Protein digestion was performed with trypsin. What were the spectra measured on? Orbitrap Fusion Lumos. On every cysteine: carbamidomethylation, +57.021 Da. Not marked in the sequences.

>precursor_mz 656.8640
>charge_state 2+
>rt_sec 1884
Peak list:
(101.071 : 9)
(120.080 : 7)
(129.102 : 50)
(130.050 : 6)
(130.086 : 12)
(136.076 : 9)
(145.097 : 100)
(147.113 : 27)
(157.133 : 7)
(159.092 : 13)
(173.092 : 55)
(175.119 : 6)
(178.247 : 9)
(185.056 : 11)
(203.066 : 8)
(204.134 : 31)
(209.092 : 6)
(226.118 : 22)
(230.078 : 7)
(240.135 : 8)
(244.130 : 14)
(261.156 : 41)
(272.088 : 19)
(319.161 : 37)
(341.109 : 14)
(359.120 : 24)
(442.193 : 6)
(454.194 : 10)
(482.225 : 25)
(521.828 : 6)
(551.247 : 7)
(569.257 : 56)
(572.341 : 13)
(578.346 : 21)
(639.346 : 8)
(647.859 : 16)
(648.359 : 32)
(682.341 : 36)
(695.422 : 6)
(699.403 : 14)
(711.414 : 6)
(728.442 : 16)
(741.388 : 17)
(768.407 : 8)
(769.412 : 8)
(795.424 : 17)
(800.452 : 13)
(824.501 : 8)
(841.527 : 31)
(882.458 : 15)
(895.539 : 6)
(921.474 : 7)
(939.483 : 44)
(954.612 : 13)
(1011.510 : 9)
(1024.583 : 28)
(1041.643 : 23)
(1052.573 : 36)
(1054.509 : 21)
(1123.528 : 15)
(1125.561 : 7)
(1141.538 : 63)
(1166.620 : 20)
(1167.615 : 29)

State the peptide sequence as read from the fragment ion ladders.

The precursor at m/z 656.8640, charge 2+, has a neutral mass of 1311.713 Da.

y series | from C-terminus | start H2O + H+ (19.018):
y1 147.113: +128.095 = K
y2 261.156: +114.043 = N
y ion 572.341: +311.185 = an unread stretch
y ion 728.442: +156.101 = R
y ion 841.527: +113.085 = L/I
y ion 954.612: +113.085 = L/I
y ion 1041.643: +87.031 = S
From the final y ion to the whole peptide (MH+): 271.08 = an unread stretch

b ions: N-terminus first, starting mass one proton (1.007):
b ion 272.088: +271.081 = an unread stretch
b ion 359.120: +87.032 = S
b ion 741.388: +382.268 = an unread stretch
b ion 939.483: +198.095 = a gap that fits P + T (order open)
b ion 1052.573: +113.090 = L/I
b ion 1166.620: +114.047 = N
Beyond the last b ion, up to the whole peptide (MH+, less water): 128.09 = K

These singly charged ions give only part of the sequence: <271.081>SLLR<198.095>LNK. Leu and Ile weigh the same, so both are written L.

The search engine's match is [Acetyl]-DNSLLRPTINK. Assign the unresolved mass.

271.081: [Acetyl]-DN, 271.080 by calculation
198.095: PT, 198.100 by calculation
The peptide's calculated mass is 1311.715 Da.

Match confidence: probable
Matched peaks: {"y1-H2O": 129.102, "a1": 130.050, "y1-NH3": 130.086, "y1": 147.113, "y2-NH3": 244.130, "y2": 261.156, "b2": 272.088, "b3-H2O": 341.109, "b3": 359.120, "b4-H2O": 454.194, "y5": 572.341, "y10++": 578.346, "prec-H2O++": 647.859, "y6-NH3": 711.414, "y6": 728.442, "b6": 741.388, "y7-NH3": 824.501, "y7": 841.527, "b8-H2O": 921.474, "b8": 939.483, "y8": 954.612, "a9": 1024.583, "y9": 1041.643, "b9": 1052.573, "b10": 1166.620, "b10 isotope": 1167.615}